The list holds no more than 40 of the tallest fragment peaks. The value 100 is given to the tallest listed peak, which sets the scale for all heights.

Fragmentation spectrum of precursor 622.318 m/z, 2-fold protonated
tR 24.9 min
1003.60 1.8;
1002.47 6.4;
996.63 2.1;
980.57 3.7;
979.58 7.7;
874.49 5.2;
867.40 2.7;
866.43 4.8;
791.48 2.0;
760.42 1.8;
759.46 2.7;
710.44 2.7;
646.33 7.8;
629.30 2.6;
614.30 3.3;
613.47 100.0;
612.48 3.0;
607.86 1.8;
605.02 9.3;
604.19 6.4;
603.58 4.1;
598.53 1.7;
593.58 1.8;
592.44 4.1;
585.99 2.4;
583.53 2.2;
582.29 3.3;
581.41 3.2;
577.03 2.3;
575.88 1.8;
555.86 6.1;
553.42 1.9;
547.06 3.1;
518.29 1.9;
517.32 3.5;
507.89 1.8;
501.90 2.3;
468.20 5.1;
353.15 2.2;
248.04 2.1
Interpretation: QLGADIERIND
Match probability: 0.99
Monoisotopic mass: 1242.6204 Da
Intensity explained: 72%
Bond coverage: 6 of 10
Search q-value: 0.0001
Organism: Staphylococcus aureus
Measured neutral mass: 1242.621 Da
Stretches of unproven order: Q1-L2, G3-A4, R8-I9, N10-D11
Ions assigned:
248.04: y2
353.15: b4-NH3
468.20: b5-NH3
501.90: y9^2+
517.32: y4
581.41: b6-NH3
613.47: prec-H2O^2+
629.30: y5-NH3
646.33: y5
710.44: b7-NH3
759.46: y6
866.43: b8-NH3
867.40: b8-NH3 iso1
874.49: y7
979.58: b9-NH3
980.57: b9-NH3 iso1
996.63: b9
1002.47: y9
1003.60: y9 iso1

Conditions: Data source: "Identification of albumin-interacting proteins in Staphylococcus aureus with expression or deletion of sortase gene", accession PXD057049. Species of origin: Staphylococcus aureus. Conditions of this sample: genotype: wild type; treatment: albumin bait; extract: albumin pull-down. Digestion enzyme: trypsin. Instrument: LTQ Orbitrap Elite; fragmentation: CID. Low-resolution MS/MS; allow 0.5 m/z on fragment masses.